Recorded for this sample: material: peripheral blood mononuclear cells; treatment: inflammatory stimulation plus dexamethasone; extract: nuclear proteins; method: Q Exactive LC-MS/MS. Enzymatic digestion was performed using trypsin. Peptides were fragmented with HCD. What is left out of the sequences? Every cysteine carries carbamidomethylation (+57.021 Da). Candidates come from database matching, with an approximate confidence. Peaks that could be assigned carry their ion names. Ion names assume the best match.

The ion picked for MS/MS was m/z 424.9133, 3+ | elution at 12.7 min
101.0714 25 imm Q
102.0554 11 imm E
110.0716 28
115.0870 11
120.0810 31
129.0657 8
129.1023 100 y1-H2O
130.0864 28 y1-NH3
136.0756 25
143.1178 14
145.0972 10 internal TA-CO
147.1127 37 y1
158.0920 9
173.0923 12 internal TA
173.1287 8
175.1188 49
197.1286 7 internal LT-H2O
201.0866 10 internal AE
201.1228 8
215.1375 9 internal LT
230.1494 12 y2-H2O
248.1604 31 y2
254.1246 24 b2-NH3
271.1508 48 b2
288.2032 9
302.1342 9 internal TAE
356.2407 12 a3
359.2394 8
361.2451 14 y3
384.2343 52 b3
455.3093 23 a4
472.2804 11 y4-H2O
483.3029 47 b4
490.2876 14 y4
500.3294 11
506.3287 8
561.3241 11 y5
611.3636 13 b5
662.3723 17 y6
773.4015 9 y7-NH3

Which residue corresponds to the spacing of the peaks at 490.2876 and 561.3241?
Gap: 71.0365 | Match: alanine (A) | Residue mass: 71.0371

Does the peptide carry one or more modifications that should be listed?
No, none.

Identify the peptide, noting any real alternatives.
NRLVQTAELTK (confident)

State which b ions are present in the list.
b2, b3, b4 and b5.

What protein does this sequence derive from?
Glia maturation factor gamma (GMFG, O60234), residues 109 to 119.